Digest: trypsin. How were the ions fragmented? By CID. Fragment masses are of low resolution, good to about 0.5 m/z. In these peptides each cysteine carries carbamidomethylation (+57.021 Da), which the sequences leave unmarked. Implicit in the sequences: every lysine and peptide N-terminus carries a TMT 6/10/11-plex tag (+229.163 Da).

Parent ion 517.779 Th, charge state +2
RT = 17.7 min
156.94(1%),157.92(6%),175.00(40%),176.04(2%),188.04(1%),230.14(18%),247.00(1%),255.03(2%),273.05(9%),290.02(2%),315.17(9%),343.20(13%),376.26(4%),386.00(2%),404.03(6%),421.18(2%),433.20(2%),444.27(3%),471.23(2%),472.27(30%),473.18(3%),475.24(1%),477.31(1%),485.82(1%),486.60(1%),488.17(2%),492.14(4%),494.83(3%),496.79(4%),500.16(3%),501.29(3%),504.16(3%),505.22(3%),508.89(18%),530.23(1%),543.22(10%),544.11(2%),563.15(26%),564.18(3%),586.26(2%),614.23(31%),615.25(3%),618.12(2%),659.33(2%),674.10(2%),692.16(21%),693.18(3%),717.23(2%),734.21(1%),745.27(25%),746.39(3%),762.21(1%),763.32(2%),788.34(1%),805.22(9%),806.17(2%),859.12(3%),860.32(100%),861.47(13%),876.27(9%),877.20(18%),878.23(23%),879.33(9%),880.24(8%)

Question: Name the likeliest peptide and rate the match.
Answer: IEAAMDR
Chance of being right: 99%

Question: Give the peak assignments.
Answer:
175.00	y1
290.02	y2
492.14	y4
563.15	y5
692.16	y6
343.20	b1
472.27	b2
543.22	b3
614.23	b4
745.27	b5
860.32	b6
157.92	y1-NH3
404.03	y3-NH3
674.10	y6-H2O
315.17	a1
444.27	a2
586.26	a4
273.05	y2-NH3 or y5-H2O^2
508.89	precursor-H2O^2
473.18	b2 isotope
544.11	b3 isotope
564.18	y5 isotope
615.25	b4 isotope
693.18	y6 isotope
746.39	b5 isotope
861.47	b6 isotope

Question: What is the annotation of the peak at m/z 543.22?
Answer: The peak at m/z 543.22 is the ion b3, which here means the first 3 residues (IEA), charge 1+.

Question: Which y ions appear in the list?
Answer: y1, y2, y4, y5 and y6.